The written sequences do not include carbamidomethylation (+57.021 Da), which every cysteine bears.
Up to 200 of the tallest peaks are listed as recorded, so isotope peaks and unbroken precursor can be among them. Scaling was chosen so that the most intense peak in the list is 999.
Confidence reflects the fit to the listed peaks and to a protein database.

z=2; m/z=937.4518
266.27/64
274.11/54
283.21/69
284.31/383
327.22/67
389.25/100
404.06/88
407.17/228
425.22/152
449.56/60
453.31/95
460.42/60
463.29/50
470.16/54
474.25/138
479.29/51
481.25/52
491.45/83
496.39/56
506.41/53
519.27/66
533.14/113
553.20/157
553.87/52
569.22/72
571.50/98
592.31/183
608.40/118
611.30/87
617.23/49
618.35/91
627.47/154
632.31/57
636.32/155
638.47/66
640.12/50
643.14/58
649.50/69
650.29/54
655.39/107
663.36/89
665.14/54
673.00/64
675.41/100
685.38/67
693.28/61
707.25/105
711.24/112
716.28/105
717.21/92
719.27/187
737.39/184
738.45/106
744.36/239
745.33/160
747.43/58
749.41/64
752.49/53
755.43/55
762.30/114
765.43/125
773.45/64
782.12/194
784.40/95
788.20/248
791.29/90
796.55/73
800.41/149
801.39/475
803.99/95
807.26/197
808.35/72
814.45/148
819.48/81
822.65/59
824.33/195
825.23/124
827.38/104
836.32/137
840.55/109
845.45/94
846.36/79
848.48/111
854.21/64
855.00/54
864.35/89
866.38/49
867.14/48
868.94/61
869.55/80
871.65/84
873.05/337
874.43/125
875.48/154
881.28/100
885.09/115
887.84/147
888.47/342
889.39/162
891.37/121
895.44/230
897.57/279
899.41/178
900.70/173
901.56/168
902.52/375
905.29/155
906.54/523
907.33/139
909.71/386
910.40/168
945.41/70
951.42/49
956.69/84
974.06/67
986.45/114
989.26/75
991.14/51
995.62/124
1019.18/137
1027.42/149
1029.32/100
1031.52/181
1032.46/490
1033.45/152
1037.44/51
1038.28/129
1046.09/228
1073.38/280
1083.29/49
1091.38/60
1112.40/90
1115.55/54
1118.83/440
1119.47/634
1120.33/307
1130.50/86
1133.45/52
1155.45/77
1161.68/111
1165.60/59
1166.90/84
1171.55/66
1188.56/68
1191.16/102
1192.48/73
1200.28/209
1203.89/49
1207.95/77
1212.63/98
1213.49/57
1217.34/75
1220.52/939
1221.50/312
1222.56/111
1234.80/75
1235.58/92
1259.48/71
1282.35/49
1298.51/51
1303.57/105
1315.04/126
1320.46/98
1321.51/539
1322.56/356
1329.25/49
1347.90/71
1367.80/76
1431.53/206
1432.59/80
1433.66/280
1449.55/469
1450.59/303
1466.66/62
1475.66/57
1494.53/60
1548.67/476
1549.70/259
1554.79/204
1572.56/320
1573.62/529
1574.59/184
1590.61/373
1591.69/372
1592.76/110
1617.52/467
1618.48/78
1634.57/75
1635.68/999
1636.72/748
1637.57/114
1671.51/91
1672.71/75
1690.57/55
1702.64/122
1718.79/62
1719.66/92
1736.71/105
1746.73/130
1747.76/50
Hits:
  HTSVQTTSSGSGPFTDVR(+10.01) (confidence 0.99)
Formula: C71[13C]6H122N20[15N]4O30
Monoisotopic mass: 1872.8841 Da
Bonds covered: 14 of 17
Species: Homo sapiens
Precursor neutral mass: 1872.889 Da
Residues whose order the peaks leave open: P13-T15, V17-R18
Peak labels:
284.31,y2
407.17,b4-18
425.22,b4
553.20,b5
636.32,b6-18
737.39,b7-18
738.45,b7-18 isotope
744.36,y6
755.43,b7
801.39,y7
814.45,a8
824.33,b8-18
868.94,y17^2+
888.47,y8
889.39,y8 isotope
945.41,y9
986.45,b10
1032.46,y10
1033.45,y10 isotope
1073.38,b11
1112.40,b12-18
1119.47,y11
1120.33,y11 isotope
1130.50,b12
1220.52,y12
1221.50,y12 isotope
1303.57,y13-18
1321.51,y13
1322.56,y13 isotope
1449.55,y14
1450.59,y14 isotope
1475.66,b15
1548.67,y15
1549.70,y15 isotope
1573.62,b16-17
1574.59,b16-17 isotope
1590.61,b16
1591.69,b16 isotope
1635.68,y16
1636.72,y16 isotope
1718.79,y17-18
1736.71,y17

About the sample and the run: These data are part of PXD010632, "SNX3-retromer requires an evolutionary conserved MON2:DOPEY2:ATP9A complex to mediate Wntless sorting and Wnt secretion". This one is from Homo sapiens. Recorded for this sample: strain: RPE-1; material: cell lysate; extract: GFP nanotrap immunoprecipitation; silac channels: GFP (light), GFP-SNX3 (medium), GFP-SNX12 (heavy). Protease used: trypsin. Recorded with CID fragmentation (instrument: LTQ Orbitrap Velos). Low-resolution MS/MS; allow 0.5 m/z on fragment masses.